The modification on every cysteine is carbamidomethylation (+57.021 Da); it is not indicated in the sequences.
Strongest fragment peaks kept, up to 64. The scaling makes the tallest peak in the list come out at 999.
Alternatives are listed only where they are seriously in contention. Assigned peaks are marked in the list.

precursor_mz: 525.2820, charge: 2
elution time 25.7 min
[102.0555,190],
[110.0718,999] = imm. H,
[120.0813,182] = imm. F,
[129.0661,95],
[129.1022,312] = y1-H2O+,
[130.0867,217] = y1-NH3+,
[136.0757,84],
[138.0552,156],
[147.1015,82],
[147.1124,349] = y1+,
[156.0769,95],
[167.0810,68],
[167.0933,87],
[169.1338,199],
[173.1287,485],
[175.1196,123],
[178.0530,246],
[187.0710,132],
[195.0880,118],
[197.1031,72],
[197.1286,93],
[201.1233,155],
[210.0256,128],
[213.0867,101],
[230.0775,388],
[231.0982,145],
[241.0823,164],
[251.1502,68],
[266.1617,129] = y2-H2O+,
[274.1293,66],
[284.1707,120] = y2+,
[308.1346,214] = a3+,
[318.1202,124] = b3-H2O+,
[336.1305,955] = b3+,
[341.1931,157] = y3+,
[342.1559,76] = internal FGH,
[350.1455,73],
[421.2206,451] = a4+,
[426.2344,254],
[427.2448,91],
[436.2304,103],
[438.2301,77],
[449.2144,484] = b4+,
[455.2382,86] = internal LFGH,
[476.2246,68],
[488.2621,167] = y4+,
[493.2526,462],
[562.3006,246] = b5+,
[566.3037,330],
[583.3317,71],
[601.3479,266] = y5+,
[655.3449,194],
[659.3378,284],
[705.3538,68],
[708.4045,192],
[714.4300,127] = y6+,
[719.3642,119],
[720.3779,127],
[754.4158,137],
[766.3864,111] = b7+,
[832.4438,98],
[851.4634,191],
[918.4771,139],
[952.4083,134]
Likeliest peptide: (-17.03)-QSHILFGHK - 0.99
Monoisotopic mass: 1048.5454 Da; Precursor mass error: +3.8 ppm; Explained intensity: 46%; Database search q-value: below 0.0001; Protein: TmcB/TmcC TPR repeats domain-containing protein (CHLRE_01g003950v5, A0A2K3E4X2)
Another precursor seems to contribute: EEGEGRPTGGLGGGFR, charge 3, m/z 525.92; its peaks: y1+ 175.1196, y4+ 436.2304, y5+ 493.2526, y8+ 720.3779, y10+ 918.4771

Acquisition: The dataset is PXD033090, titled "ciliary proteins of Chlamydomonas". The sample was prepared from Chlamydomonas reinhardtii. Sample details: strain: 21gr (CC-1690, mt+); genotype: wild type; material: cilia. Proteolysis was carried out with trypsin. Instrument and fragmentation method: Q Exactive HF, HCD.